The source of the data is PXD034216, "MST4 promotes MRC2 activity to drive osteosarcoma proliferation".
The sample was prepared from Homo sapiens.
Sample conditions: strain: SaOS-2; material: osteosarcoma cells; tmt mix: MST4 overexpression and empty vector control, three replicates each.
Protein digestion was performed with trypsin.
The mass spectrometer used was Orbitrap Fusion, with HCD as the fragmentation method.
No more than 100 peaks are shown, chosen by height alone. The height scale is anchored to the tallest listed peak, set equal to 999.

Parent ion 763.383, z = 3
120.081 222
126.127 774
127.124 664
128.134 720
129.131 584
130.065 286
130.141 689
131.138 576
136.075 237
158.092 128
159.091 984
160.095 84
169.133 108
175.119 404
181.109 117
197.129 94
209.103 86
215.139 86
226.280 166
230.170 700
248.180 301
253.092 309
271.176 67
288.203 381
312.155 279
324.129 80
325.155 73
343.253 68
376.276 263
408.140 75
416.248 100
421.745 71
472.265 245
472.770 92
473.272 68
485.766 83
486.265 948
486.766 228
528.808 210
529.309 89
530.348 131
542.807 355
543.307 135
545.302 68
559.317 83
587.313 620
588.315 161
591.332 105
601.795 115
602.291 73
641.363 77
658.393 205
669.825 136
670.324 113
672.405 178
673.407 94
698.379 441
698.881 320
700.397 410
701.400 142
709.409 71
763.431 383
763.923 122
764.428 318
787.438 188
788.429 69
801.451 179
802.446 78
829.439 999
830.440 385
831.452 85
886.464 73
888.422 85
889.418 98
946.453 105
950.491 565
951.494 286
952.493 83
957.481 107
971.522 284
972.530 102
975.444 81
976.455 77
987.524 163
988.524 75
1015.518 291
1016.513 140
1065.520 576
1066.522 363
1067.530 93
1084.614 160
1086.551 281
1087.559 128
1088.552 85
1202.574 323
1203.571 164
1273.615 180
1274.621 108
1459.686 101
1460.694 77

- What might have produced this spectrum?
  - [TMT6plex]-WGNIEWAHDYELQELR | firm

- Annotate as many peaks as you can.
  126.127,reporter
127.124,reporter
128.134,reporter
129.131,reporter
130.141,reporter
131.138,reporter
136.075,imm(Y)
158.092,y1-NH3
159.091,imm(W)
160.095,imm(W) iso1
175.119,y1
181.109,int. AH-CO
209.103,int. AH
230.170,whole tag
253.092,int. HD
271.176,y2-NH3
288.203,y2
324.129,int. AHD
408.140,int. DYE
416.248,b1
545.302,y4
559.317,a3
587.313,b3
588.315,b3 iso1
601.795,y9²⁺
641.363,y5-NH3
658.393,y5
669.825,b9²⁺
670.324,b9²⁺ iso1
672.405,a4
673.407,a4 iso1
700.397,b4
701.400,b4 iso1
787.438,y6
829.439,b5
830.440,b5 iso1
950.491,y7
951.494,y7 iso1
952.493,y7 iso2
987.524,a6
988.524,a6 iso1
1015.518,b6
1016.513,b6 iso1
1065.520,y8
1066.522,y8 iso1
1067.530,y8 iso2
1086.551,b7
1087.559,b7 iso1
1202.574,y9
1203.571,y9 iso1
1273.615,y10
1274.621,y10 iso1
1459.686,y11
1460.694,y11 iso1

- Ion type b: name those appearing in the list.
  b1, b3, b4, b5, b6, b7 and b9.